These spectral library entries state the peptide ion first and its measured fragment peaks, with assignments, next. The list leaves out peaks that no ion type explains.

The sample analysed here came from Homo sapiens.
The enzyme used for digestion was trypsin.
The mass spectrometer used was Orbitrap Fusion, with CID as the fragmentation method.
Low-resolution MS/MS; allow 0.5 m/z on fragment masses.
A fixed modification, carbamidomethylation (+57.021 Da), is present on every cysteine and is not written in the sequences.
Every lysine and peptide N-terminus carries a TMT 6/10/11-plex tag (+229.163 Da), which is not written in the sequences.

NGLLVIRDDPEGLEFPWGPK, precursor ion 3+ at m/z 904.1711
473.30, 3 y2; 514.42, 2 b3; 530.31, 5 y3; 555.99, 10 b8^2; 613.60, 100 b9^2
627.34, 4 b4; 811.41, 4 b13^2; 813.45, 14 y5; 814.52, 6 y5 13C; 876.18, 20 b14^2
949.40, 7 b15^2; 960.61, 6 y6; 961.77, 4 y6 13C; 998.25, 3 b16^2; 1099.28, 3 y17^2
1168.18, 2 b19^2; 1225.78, 5 b9; 1226.84, 3 b9 13C; 1259.80, 3 y9; 1260.81, 3 y9 13C
1485.89, 28 y11; 1486.81, 19 y11 13C
Confidence: near certain, 99%